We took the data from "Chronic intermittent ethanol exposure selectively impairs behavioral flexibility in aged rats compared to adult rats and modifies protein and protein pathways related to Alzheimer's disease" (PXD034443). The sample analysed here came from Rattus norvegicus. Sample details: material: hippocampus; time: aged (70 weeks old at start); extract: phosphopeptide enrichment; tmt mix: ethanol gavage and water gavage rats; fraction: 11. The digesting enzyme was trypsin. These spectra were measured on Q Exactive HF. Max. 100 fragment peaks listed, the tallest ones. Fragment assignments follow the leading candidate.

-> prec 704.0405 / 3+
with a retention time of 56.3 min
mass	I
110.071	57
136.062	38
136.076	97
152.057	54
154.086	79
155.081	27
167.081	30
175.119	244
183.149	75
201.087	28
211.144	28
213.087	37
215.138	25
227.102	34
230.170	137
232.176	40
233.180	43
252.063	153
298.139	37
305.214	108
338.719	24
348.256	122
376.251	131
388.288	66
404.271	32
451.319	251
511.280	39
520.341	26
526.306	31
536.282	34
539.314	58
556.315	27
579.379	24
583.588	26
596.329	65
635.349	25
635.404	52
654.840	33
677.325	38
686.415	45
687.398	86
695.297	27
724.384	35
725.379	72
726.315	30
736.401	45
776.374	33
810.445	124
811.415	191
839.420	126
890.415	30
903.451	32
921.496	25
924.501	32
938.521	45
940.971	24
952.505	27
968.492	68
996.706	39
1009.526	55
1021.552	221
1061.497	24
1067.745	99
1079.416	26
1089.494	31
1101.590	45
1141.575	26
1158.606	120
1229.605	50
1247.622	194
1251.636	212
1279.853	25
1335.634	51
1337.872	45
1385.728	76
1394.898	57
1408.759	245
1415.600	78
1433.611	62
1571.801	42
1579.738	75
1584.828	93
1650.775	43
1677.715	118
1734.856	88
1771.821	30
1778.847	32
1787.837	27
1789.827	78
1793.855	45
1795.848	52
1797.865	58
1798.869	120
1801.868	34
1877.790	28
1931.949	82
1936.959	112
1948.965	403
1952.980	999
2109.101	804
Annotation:
- y1, 175.119
- y5, 938.521
- y6, 1101.590
- y7, 1158.606
- y9, 1385.728
- y11, 1571.801
- y12, 1734.856
- b1, 376.251
- b2, 539.314
- b3, 596.329
- b4, 725.379
- b5, 839.420
- b6, 952.505
- b7, 1009.526
- b12^2, 968.492
- y5-17, 921.496
- y7-17, 1141.575
- a1, 348.256
- immonium Y, 136.076
- whole tag, 305.214
Sequence: [TMTpro]-AYGENIGYSEK[TMTpro]DR
Estimated probability: 99%
Elemental formula: C80[13C]14H146N20[15N]4O30 | Monoisotopic mass: 2109.0988 Da | Error: +0.4 ppm | Bonds covered: 9 of 12 | Organism: Rattus norvegicus | Measured neutral mass: 2109.100 Da | Order not shown by the fragments: S9-D12